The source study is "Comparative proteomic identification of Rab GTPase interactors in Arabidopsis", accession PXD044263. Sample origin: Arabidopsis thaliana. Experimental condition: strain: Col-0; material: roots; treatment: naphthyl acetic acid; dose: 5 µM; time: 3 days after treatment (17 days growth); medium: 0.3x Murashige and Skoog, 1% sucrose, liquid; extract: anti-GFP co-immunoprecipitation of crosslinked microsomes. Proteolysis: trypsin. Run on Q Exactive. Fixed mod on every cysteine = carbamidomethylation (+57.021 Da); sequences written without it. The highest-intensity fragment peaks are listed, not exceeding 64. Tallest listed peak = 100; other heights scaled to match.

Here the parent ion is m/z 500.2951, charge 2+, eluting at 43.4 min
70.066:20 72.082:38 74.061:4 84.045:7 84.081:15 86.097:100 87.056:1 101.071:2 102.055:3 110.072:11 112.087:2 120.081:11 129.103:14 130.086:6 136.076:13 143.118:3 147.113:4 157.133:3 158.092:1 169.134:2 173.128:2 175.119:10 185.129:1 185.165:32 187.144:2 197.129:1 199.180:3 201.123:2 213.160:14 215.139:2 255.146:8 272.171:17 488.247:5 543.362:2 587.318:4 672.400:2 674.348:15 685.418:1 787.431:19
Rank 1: LVISVSEPR [very high, 99%]
Mods: none; Formula: C44H78N12O14; Monoisotopic mass: 998.5760 Da; Precursor error: -0.4 ppm; Intensity explained: 74%; Cleavages seen: 6 of 8; Order not fixed by the main ion series: L1-V2, S6-E7
Annotated peaks: imm P (70.066), imm V (72.082), imm E-18 (84.045), imm L/I (86.097), imm E (102.055), imm R-17 (112.087), y(1)-17 (158.092), internal IS-28 (173.128), y(1) (175.119), a(2) (185.165), internal IS (201.123), b(2) (213.160), y(2)-17 (255.146), y(2) (272.171), y(4) (488.247), y(5) (587.318), y(6) (674.348), y(7) (787.431)